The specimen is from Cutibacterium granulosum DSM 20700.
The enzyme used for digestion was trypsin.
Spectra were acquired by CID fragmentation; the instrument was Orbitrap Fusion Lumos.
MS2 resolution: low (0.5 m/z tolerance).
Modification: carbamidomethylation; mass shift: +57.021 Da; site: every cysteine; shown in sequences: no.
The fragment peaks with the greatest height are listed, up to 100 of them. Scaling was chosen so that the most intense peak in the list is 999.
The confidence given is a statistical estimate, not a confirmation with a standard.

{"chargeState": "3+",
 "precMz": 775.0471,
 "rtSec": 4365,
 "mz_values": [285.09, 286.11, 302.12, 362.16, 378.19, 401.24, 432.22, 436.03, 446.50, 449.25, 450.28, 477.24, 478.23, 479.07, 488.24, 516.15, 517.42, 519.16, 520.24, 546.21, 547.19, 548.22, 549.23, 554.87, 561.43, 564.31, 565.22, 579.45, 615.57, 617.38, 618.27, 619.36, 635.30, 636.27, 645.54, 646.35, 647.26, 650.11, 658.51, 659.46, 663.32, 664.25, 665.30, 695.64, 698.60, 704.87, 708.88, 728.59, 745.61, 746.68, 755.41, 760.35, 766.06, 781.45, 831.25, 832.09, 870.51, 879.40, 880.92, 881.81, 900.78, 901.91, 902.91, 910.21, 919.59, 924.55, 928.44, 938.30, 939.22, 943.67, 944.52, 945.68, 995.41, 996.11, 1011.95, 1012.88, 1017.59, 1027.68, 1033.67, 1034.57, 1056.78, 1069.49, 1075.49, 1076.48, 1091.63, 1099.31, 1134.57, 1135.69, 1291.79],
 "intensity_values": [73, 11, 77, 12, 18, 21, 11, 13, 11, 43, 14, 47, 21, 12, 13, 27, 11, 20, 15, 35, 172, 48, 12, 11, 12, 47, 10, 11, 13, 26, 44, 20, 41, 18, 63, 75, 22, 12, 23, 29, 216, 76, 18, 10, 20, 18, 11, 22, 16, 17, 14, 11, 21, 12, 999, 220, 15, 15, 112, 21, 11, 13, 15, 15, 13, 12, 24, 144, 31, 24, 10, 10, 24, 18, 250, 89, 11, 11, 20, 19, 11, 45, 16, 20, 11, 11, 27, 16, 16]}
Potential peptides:
1. WDFDVPFVCGATNLGEALRR (99%)
Modified residues: only the fixed ones
Mass error: -0.9 ppm
Intensity explained: 59%
Source protein: Pyridoxal 5'-phosphate synthase subunit PdxS (pdxS, A0A9X5LS62)
Position in protein: 130-149
Protein's organism: Cutibacterium granulosum
Measured neutral mass: 2322.119 Da
Matched peaks: 302.12 [b2]; 449.25 [b3]; 450.28 [b3 isotope]; 546.21 [b4-H2O]; 547.19 [b4-NH3]; 548.22 [b4-NH3 isotope]; 564.31 [b4]; 565.22 [b4 isotope]; 635.30 [a5]; 659.46 [y12^2+]; 663.32 [b5]; 664.25 [b5 isotope]; 698.60 [b12^2+]; 831.25 [y15^2+]; 880.92 [y16^2+]; 928.44 [y8]; 938.30 [y17^2+]; 1011.95 [y18^2+]